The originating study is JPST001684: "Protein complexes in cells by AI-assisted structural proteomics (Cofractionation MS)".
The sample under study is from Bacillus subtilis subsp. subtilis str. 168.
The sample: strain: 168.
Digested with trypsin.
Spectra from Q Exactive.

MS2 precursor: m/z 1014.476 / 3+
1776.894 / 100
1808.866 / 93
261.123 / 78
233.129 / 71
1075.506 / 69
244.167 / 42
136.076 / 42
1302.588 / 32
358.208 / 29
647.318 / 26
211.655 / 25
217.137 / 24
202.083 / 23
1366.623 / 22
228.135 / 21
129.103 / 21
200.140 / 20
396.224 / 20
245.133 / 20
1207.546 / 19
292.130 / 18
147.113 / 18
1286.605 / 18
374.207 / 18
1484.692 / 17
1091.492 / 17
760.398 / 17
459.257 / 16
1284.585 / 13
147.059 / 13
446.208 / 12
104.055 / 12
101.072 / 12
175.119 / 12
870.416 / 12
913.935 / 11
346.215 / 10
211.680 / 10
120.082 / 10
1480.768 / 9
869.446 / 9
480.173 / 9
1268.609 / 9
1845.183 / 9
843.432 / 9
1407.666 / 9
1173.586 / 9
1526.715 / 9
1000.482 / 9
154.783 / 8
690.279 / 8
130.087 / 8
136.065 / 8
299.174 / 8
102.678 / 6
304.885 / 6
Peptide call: MLATAIHMM(ox)QGTPYIYQGEELGMTNPK
Posterior probability: 80%
Runners-up: MLATAIHM(ox)MQGTPYIYQGEELGMTNPK [10%]
The doubt is over which residue is modified.
From protein: Trehalose-6-phosphate hydrolase (treA, P39795)
Taxon: Bacillus subtilis
Assignments (first sequence):
1776.894 / 100 unknown
1808.866 / 93 unknown
261.123 / 78 unknown
233.129 / 71 unknown
1075.506 / 69 y10
244.167 / 42 y2
136.076 / 42 Imm-Y
1302.588 / 32 b12
358.208 / 29 y3
647.318 / 26 y6
211.655 / 25 unknown
217.137 / 24 a2
202.083 / 23 unknown
1366.623 / 22 y12
228.135 / 21 unknown
129.103 / 21 y1-18
200.140 / 20 unknown
396.224 / 20 unknown
245.133 / 20 b2
1207.546 / 19 unknown
292.130 / 18 unknown
147.113 / 18 y1
1286.605 / 18 unknown
374.207 / 18 internal-PYI
1484.692 / 17 unknown
1091.492 / 17 unknown
760.398 / 17 y7
459.257 / 16 y4
1284.585 / 13 b12-18
147.059 / 13 unknown
446.208 / 12 unknown
104.055 / 12 Imm-M
101.072 / 12 Imm-Q
175.119 / 12 unknown
870.416 / 12 y15^2
913.935 / 11 unknown
346.215 / 10 unknown
211.680 / 10 unknown
120.082 / 10 unknown
1480.768 / 9 unknown
869.446 / 9 b8
480.173 / 9 unknown
1268.609 / 9 y22-18^2
1845.183 / 9 unknown
843.432 / 9 unknown
1407.666 / 9 unknown
1173.586 / 9 unknown
1526.715 / 9 unknown
1000.482 / 9 y9-18
154.783 / 8 unknown
690.279 / 8 unknown
130.087 / 8 y1-17
136.065 / 8 unknown
299.174 / 8 unknown
102.678 / 6 unknown
304.885 / 6 unknown